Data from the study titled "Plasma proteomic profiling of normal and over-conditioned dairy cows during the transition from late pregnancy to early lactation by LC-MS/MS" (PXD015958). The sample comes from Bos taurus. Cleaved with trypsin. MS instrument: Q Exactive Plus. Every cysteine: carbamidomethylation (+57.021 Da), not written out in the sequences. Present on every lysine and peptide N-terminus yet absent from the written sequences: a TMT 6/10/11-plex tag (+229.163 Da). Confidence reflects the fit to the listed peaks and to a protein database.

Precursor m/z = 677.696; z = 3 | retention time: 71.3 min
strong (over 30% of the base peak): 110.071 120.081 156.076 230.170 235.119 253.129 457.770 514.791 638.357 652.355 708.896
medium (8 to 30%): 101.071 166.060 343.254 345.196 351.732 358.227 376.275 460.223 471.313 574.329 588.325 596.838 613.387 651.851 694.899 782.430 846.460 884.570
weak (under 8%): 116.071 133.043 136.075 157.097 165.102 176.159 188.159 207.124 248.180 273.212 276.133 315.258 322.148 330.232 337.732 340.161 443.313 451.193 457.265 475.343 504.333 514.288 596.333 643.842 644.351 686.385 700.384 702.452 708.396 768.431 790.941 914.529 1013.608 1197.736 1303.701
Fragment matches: 101.071 immonium Q, 110.071 immonium H, 120.081 immonium F, 156.076 y1, 230.170 tag ion, 235.119 y2-H2O, 253.129 y2, 276.133 int. FQ, 322.148 y3-H2O, 340.161 y3, 345.196 b1, 351.732 b2^2, 451.193 y4-NH3, 457.770 b4^2, 514.791 b5^2, 588.325 b6^2, 643.842 b7-NH3^2, 652.355 b7^2, 700.384 b8-NH3^2, 702.452 b2, 708.896 b8^2, 782.430 b9^2, 846.460 b10^2, 914.529 b4, 1303.701 b7
Potential peptides:
1. DKPDNFQLFQSPH (0.99)
Mods: only the fixed ones; Formula: C87[13C]8H141N21[15N]2O26; Theoretical neutral mass: 2030.0627 Da; Cleavages seen: 11 of 12; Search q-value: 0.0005; From protein: Serotransferrin (TF, Q29443); Cleavage: one end was not made by the enzyme; Order not fixed by the main ion series: P3-D4